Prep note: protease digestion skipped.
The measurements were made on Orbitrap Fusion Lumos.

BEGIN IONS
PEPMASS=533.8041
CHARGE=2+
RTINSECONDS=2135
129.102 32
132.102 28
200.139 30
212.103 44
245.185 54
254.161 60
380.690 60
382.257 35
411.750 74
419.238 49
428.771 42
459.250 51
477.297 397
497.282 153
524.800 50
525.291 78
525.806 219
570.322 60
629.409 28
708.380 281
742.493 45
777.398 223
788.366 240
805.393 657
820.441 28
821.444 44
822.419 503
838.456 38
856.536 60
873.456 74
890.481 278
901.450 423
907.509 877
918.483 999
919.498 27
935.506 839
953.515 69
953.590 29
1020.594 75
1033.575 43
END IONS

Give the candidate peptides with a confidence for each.
RPKDPNNLL
Assignment confidence: near certain, 99%

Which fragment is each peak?
918.483 = b8-NH3, 907.509 = a8, 935.506 = b8, 805.393 = b7-NH3, 822.419 = b7, 708.380 = b6, 497.282 = b4, 525.291 = precursor-NH3^2, 570.322 = y5, 254.161 = b2, 245.185 = y2, 459.250 = b8-H2O^2, 524.800 = precursor-H2O^2, 382.257 = b3, 132.102 = y1
Apparently also in the isolation window: NPNLRKNVL/2 at m/z 534.32, with 212.103 = b2, 629.409 = y5, 742.493 = y6, 856.536 = y7, 953.590 = y8